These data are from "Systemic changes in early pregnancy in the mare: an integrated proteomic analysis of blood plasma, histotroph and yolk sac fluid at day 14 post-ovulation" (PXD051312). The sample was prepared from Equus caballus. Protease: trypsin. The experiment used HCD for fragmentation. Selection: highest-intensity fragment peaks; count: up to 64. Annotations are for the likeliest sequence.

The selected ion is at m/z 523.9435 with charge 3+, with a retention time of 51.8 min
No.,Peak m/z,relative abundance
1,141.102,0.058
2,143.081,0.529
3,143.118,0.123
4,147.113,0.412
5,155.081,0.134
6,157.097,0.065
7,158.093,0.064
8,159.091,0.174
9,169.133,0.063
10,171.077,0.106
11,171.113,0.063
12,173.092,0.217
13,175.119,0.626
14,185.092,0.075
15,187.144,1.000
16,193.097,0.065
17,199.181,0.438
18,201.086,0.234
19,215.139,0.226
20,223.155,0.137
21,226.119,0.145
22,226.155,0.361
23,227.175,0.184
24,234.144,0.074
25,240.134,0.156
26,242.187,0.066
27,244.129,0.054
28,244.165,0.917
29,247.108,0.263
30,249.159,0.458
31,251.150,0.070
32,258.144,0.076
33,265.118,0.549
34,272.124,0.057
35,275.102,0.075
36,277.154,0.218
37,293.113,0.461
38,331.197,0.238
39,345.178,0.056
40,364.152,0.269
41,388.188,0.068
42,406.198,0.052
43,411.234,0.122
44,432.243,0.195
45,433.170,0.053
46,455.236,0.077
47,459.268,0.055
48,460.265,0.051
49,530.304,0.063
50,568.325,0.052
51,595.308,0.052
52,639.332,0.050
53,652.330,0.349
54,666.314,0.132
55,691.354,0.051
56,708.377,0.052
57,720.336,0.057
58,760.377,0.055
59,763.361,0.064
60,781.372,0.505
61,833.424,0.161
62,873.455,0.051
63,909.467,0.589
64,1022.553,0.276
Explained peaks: b2+ 143.081, y1+ 147.113, y3-H2O++ 157.097, y2-H2O+ 226.155, a3+ 244.129, y2+ 244.165, b3+ 272.124, y3+ 331.197, AEY internal 364.152, EYL-H2O internal 388.188, EYL internal 406.198, y4+ 432.243, y8++ 455.236, y10++ 568.325, y5+ 595.308, y6+ 652.330, y7-H2O+ 763.361, y7+ 781.372, y8+ 909.467, y9+ 1022.553
Candidate peptides: {"AAEYLIKEGYTSPK": "almost certain"}
Modifications: none
Chemical formula: C72H112N16O23
Calculated mass: 1568.8086 Da
Protein's organism: Equus caballus
Observed mass: 1568.809 Da
Residues whose order the peaks leave open: none